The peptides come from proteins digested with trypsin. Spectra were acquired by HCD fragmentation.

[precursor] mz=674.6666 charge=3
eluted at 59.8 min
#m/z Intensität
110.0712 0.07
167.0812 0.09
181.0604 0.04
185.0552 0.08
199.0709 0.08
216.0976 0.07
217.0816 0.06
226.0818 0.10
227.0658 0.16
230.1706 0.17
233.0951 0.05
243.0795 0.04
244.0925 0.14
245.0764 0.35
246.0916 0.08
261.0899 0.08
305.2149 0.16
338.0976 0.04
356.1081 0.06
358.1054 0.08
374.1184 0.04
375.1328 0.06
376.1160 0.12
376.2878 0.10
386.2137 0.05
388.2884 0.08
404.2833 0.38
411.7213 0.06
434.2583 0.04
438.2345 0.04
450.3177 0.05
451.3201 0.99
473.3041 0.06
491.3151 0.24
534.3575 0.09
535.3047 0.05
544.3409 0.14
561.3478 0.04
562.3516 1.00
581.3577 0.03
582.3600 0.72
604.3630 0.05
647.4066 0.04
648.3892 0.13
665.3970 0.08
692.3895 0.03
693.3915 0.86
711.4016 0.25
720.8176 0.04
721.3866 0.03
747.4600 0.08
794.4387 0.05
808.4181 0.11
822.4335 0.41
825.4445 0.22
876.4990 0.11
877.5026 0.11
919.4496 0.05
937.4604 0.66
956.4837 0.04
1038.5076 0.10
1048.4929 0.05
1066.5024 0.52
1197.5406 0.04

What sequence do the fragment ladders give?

In neutral form, the 3+ precursor at m/z 674.6666 has a mass of 2020.978 Da.

y series (read from the C-terminus; start 19.018, water plus a proton):
y1 451.3201: +432.3023 = K(+304.21)
y2 582.3600: +131.0399 = M
y3 711.4016: +129.0416 = E
y4 825.4445: +114.0429 = N
y5 956.4837: +131.0392 = M
Intact peptide (MH+) less the final y ion: 1065.50 = a gap, left open

b ladder, starting at 1.007 for a proton, read from the N-terminus:
b1 404.2833: +403.2760 = V with the terminal +304.21
b2 491.3151: +87.0318 = S
b3 562.3516: +71.0365 = A
b4 693.3915: +131.0399 = M
b5 822.4335: +129.0420 = E
b6 937.4604: +115.0269 = D
b7 1066.5024: +129.0420 = E
b8 1197.5406: +131.0382 = M

Matched to [TMTpro]-VSAMEDEMNEMK[TMTpro], 2020.976 Da calc.

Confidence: 99%
Peak identities:
* 451.3201 = y1
* 582.3600 = y2
* 711.4016 = y3
* 825.4445 = y4
* 956.4837 = y5
* 404.2833 = b1
* 491.3151 = b2
* 562.3516 = b3
* 693.3915 = b4
* 822.4335 = b5
* 937.4604 = b6
* 1066.5024 = b7
* 1197.5406 = b8
* 808.4181 = y4-NH3
* 473.3041 = b2-H2O
* 544.3409 = b3-H2O
* 919.4496 = b6-H2O
* 1048.4929 = b7-H2O
* 376.2878 = a1
* 534.3575 = a3
* 665.3970 = a4
* 794.4387 = a5
* 1038.5076 = a7
* 216.0976 = int. NE-CO
* 217.0816 = int. ED-CO
* 226.0818 = int. NE-H2O
* 227.0658 = int. ED-H2O
* 233.0951 = int. ME-CO
* 243.0795 = int. ME-H2O
* 244.0925 = int. NE
* 245.0764 = int. ED
* 246.0916 = int. MN
* 261.0899 = int. ME
* 356.1081 = int. EDE-H2O
* 358.1054 = int. MED-H2O
* 374.1184 = int. EDE
* 375.1328 = int. EMN
* 376.1160 = int. MED
* 305.2149 = whole tag